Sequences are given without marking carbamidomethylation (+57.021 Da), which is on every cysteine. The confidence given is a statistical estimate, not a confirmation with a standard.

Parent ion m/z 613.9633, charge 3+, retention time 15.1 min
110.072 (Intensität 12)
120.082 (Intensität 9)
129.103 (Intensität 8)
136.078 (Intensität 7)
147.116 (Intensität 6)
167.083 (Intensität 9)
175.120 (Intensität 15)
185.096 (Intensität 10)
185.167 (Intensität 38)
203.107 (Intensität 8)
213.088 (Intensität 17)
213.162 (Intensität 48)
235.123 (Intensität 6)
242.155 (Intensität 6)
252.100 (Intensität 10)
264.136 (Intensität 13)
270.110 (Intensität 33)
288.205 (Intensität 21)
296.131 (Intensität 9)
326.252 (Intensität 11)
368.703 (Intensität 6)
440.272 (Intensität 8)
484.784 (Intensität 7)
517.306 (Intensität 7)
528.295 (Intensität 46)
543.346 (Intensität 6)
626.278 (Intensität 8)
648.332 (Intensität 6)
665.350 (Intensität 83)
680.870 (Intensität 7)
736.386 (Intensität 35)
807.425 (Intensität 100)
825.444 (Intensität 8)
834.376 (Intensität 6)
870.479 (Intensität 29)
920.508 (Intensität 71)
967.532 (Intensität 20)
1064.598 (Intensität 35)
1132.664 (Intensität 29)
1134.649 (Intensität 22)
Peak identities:
y10+ 1064.598
b3+ 270.110
y8+ 870.479
y9+ 967.532
b2+ 213.088
a2+ 185.096
b3-H2O+ 252.100
y1-H2O+ 129.103
y1+ 147.116
Best match: DPGLPES[+79.9663]PPPGQRPSTK
Confidence in the match: highly likely, 90%
Not ruled out: nothing close
Modifications: phosphorylation on S7
Elemental formula: C76H123N22O29P
Precursor error: +6.3 ppm
Bonds covered: 6 of 16
Protein: Pro-interleukin-16 (Il16, O54824)
Protein positions: 911-927
Protein's organism: Mus musculus
Measured neutral mass: 1838.868 Da
Residues the ladder does not order: D1-P2, L4-S7, P10-T16

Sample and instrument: The analysed material came from Mus musculus. Experimental condition: strain: D10.G4.1 T cell line; material: CD4+ T cells; time: 10 min; medium: RPMI 1640 with 10% fetal bovine serum and IL-2; extract: Fe-NTA phosphopeptide enrichment of tryptic digest. Peptides were generated by digestion with trypsin. Acquired on Q Exactive HF.